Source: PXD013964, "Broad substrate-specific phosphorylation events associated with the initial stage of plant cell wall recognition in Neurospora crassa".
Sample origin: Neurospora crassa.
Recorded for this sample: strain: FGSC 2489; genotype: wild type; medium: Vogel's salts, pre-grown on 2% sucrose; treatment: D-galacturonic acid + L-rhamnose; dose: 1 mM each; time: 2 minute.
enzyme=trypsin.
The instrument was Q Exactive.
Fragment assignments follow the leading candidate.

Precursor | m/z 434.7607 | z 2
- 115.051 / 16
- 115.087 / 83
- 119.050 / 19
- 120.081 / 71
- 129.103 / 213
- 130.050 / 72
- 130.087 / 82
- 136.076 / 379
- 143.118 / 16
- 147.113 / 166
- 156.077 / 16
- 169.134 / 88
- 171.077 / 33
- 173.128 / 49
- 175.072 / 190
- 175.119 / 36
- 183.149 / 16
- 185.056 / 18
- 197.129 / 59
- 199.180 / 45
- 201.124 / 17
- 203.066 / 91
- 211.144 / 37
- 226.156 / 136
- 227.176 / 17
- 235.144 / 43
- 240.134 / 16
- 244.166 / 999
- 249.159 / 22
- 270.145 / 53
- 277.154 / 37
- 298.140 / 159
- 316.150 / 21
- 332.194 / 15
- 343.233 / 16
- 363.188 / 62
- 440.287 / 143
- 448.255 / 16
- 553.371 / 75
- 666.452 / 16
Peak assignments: y1-H2O = 129.103 | y1-NH3 = 130.087 | y1 = 147.113 | PV-CO internal = 169.134 | SL-CO internal = 173.128 | a2 = 175.072 | LP-CO internal = 183.149 | b2-H2O = 185.056 | PV internal = 197.129 | LL-CO internal = 199.180 | SL internal = 201.124 | b2 = 203.066 | LP internal = 211.144 | y2-H2O = 226.156 | LL internal = 227.176 | y2 = 244.166 | b3-H2O = 298.140 | b3 = 316.150 | y3 = 343.233 | y4 = 440.287 | y5 = 553.371 | y6 = 666.452
Best hit: DSLLPVPK (confidence 0.99)
Theoretical neutral mass: 867.5066 Da; Error: +0.3 ppm; Stretches of unproven order: D1-S2